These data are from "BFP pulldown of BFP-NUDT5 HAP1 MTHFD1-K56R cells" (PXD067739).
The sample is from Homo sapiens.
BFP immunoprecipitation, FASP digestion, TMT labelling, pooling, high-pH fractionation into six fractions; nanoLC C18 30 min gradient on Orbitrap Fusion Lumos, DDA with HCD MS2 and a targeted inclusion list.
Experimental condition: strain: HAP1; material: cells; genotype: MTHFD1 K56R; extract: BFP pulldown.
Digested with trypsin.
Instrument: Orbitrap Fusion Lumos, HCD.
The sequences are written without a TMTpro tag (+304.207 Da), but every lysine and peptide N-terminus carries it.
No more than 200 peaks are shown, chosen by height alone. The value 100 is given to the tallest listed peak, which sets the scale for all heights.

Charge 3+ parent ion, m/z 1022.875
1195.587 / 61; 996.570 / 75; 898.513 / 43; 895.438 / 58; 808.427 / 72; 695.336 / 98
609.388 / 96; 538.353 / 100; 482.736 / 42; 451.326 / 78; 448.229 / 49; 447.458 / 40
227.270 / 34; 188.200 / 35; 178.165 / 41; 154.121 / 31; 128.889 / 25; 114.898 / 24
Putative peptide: MSGDLSSNVTVSVTSSTISSNVASK
Assignment confidence: 0.90
Next best: nothing close
Chemical formula: C115[13C]14H222N30[15N]4O48S; Theoretical neutral mass: 3065.6048 Da; Matched intensity: 64%; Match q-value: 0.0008; Source protein: Keratin, type II cytoskeletal 2 epidermal (KRT2, P35908); Location: 491-515; Species: Homo sapiens; Precursor neutral mass: 3065.603 Da
Peak annotations:
- y1+, 451.326
- y2+, 538.353
- y3+, 609.388
- b4+, 695.336
- b5+, 808.427
- b6+, 895.438
- y7+, 996.570
- b9+, 1195.587